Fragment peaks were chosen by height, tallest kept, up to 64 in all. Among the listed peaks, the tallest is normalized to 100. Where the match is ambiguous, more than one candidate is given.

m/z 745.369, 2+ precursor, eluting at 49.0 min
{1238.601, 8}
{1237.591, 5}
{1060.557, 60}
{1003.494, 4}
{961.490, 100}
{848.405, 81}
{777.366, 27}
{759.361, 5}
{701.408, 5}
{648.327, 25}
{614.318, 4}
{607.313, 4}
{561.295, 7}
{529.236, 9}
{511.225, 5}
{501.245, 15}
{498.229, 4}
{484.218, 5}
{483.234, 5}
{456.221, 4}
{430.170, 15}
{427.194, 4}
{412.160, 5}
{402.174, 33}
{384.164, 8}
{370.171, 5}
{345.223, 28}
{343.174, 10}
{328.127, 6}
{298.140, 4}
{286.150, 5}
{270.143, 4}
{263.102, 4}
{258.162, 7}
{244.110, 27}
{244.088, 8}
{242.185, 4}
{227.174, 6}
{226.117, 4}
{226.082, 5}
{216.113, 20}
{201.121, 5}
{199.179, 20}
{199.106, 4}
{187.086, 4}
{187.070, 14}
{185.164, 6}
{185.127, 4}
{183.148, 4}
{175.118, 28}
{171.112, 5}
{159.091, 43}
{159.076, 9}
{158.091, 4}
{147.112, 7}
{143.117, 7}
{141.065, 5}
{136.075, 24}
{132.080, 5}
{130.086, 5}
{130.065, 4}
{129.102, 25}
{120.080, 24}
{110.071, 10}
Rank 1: GEGWVIAESTDAVR
Certainty: confident
Elemental formula: C64H100N18O23 | Intensity explained: 64% | Bonds covered: 10 of 13 | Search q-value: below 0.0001 | Precursor neutral mass: 1488.723 Da | Order not fixed by the main ion series: G1-E2, T10-D11, A12-V13
Fragment ions:
  961.490 y9
  848.405 y8
  1060.557 y10
  159.091 imm. W
  402.174 a4
  345.223 y3
  175.118 y1
  777.366 y7
  648.327 y6
  430.170 b4
  501.245 a5
  187.070 b2
  343.174 internal-GWV
  529.236 b5
  159.076 a2
  244.088 b3
  143.117 internal-AV-CO
  561.295 y5
  412.160 b4-H2O
  226.082 b3-H2O
  171.112 internal-AV
  511.225 b5-H2O
  759.361 y7-H2O
  158.091 y1-NH3
  185.127 internal-IA

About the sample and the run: The sample is from Phaeodactylum tricornutum. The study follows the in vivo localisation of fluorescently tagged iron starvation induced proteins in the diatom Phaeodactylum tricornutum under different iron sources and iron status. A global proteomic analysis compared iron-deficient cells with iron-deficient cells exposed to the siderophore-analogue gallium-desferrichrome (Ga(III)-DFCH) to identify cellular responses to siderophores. Sample details: material: cells. The enzyme used for digestion was trypsin. Instrument: Q Exactive Plus.